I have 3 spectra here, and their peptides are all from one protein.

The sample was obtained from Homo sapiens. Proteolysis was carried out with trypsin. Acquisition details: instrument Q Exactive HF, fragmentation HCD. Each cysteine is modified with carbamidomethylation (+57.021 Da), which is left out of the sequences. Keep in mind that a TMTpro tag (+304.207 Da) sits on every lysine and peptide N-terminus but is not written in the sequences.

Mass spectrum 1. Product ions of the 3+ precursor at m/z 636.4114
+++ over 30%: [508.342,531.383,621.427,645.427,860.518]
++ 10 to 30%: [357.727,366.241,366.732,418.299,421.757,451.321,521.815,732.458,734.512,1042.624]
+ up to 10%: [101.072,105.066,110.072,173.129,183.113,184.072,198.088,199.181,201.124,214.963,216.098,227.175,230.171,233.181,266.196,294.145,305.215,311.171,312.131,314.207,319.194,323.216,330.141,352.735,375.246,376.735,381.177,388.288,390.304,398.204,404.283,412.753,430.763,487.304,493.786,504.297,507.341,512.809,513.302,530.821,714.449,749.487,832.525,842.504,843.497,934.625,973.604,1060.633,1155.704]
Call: LINSQISLLIGK, 99%
Peak labels:
101.072 → Imm-Q
173.129 → int. IS-CO
183.113 → int. IS-H2O
198.088 → int. SQ-H2O
199.181 → int. LL-CO
201.124 → int. IS
216.098 → int. SQ
227.175 → int. LL
305.215 → whole tag
312.131 → int. NSQ-H2O
314.207 → int. ISL
330.141 → int. NSQ
390.304 → a1
418.299 → b1
451.321 → y1
508.342 → y2
531.383 → b2
621.427 → y3
645.427 → b3
714.449 → b4-H2O
732.458 → b4
734.512 → y4
832.525 → a5
842.504 → b5-H2O
843.497 → b5-NH3
860.518 → b5
934.625 → y6
973.604 → b6
1042.624 → b7-H2O
1060.633 → b7
1155.704 → b8-H2O

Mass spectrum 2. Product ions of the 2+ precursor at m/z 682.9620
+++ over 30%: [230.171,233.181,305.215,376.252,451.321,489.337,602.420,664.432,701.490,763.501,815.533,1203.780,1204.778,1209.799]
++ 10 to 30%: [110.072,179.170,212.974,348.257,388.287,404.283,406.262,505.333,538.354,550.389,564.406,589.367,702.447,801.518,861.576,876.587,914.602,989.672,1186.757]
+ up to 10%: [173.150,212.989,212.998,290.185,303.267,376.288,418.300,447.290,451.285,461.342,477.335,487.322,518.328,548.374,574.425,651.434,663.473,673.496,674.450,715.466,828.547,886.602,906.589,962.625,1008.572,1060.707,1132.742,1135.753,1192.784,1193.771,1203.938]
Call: ALLVNVK, 99%
Peak labels:
305.215 → whole tag
348.257 → a1
376.252 → b1
451.321 → y1
461.342 → a2
489.337 → b2
550.389 → y2
574.425 → a3
602.420 → b3
664.432 → y3
673.496 → a4
674.450 → parent-NH3(2+)
701.490 → b4
763.501 → y4
815.533 → b5
876.587 → y5
886.602 → a6
914.602 → b6
989.672 → y6

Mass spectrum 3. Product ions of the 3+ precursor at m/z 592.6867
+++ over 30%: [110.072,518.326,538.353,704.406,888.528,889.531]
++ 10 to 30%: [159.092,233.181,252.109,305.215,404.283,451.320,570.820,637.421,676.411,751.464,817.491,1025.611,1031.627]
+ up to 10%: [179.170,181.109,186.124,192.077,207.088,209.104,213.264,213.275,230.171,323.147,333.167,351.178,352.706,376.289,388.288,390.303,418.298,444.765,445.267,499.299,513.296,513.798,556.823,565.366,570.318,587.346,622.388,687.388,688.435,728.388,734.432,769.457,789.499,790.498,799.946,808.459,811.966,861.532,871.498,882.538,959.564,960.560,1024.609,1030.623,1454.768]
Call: VNWLAHNVSK, 99%
Peak labels:
110.072 → Imm-H
159.092 → Imm-W
181.109 → int. AH-CO
209.104 → int. AH
252.109 → int. HN
305.215 → whole tag
323.147 → int. AHN
351.178 → int. HNV
376.289 → a1
404.283 → b1
444.765 → y5(2+)
445.267 → y5(2+) M+1
451.320 → y1
513.296 → b6(2+)
513.798 → b6(2+) M+1
518.326 → b2
538.353 → y2
570.318 → b7(2+)
637.421 → y3
676.411 → a3
704.406 → b3
734.432 → y4-NH3
751.464 → y4
789.499 → a4
790.498 → a4 M+1
817.491 → b4
871.498 → b5-NH3
888.528 → b5
959.564 → y6
960.560 → y6 M+1

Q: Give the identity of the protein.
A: Phosphatidylinositol 4,5-bisphosphate 3-kinase catalytic subunit delta isoform (PIK3CD, O00329).

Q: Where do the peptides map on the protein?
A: LINSQISLLIGK (112-123), ALLVNVK (189-195), VNWLAHNVSK (1031-1040).

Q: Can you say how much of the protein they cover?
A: Together they cover 29 out of 1044 residues (3%).